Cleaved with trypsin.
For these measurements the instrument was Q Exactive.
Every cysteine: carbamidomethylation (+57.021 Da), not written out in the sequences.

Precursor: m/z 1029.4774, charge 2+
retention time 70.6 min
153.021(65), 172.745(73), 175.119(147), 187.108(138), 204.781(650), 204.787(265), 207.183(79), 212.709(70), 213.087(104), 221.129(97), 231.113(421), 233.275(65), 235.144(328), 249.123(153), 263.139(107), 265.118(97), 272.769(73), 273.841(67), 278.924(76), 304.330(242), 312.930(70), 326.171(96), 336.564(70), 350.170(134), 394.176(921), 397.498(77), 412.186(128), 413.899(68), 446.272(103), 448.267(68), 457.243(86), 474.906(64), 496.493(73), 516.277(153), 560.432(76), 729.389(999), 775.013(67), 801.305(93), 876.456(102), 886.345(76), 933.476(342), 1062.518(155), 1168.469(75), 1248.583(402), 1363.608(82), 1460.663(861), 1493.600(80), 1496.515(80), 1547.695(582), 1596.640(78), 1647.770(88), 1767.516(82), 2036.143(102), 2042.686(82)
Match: FTYVSPDGEEGFPGEVTAR
Confidence: confident, 99%
PTMs: none | Molecular formula: C92H132N22O32 | Error: +1.2 ppm | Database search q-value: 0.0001
Fragment ions:
153.021(65) = none, 172.745(73) = none, 175.119(147) = y1, 187.108(138) = internal VS, 204.781(650) = none, 204.787(265) = none, 207.183(79) = none, 212.709(70) = none, 213.087(104) = internal PD, 221.129(97) = a2, 231.113(421) = b2-H2O, 233.275(65) = none, 235.144(328) = internal YV-CO, 249.123(153) = b2, 263.139(107) = internal YV, 265.118(97) = internal TY, 272.769(73) = none, 273.841(67) = none, 278.924(76) = none, 304.330(242) = none, 312.930(70) = none, 326.171(96) = none, 336.564(70) = none, 350.170(134) = internal YVS, 394.176(921) = b3-H2O, 397.498(77) = none, 412.186(128) = b3, 413.899(68) = none, 446.272(103) = y4, 448.267(68) = none, 457.243(86) = none, 474.906(64) = none, 496.493(73) = none, 516.277(153) = none, 560.432(76) = none, 729.389(999) = y7, 775.013(67) = none, 801.305(93) = none, 876.456(102) = y8, 886.345(76) = none, 933.476(342) = y9, 1062.518(155) = y10, 1168.469(75) = none, 1248.583(402) = y12, 1363.608(82) = y13, 1460.663(861) = y14, 1493.600(80) = none, 1496.515(80) = none, 1547.695(582) = y15, 1596.640(78) = none, 1647.770(88) = none, 1767.516(82) = none, 2036.143(102) = none, 2042.686(82) = none